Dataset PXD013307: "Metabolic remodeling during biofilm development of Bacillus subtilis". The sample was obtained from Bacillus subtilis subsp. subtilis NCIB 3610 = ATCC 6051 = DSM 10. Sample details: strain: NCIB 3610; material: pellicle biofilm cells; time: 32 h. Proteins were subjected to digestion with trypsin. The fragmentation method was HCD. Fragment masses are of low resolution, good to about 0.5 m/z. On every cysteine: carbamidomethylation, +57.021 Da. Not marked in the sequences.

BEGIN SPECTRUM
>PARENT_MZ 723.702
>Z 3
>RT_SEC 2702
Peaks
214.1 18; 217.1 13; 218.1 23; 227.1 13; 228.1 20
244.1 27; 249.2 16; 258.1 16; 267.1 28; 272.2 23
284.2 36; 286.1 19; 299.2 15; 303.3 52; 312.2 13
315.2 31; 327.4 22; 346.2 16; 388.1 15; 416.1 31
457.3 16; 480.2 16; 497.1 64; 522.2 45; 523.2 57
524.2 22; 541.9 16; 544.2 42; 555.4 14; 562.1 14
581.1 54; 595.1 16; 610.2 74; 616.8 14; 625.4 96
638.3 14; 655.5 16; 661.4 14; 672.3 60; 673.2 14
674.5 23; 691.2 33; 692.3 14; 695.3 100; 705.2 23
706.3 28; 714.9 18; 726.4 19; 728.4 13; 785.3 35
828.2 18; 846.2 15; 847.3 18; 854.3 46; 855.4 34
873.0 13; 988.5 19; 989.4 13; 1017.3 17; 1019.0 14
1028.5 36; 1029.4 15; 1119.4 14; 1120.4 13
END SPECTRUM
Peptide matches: {"SALNADQQAELNELQQLGAR": 0.90}
Mods: none
Formula: C89H149N29O34
Source protein: Polyketide synthase PksN (pksN, O31782)
Position in protein: 3714-3733
Neutral mass: 2168.084 Da
Residues whose order the peaks leave open: S1-L3, N4-A5, D6-Q8, A9-L11, N12-E13, G18-R20
Matched peaks:
y2-H2O: 228.1
a3: 244.1
b3: 272.2
y3-NH3: 286.1
y3: 303.3
y4: 416.1
b5: 457.3
y5: 544.2
y6: 672.3
y6 M+1: 673.2
y7: 785.3
b8: 828.2
y9: 1028.5
y9 M+1: 1029.4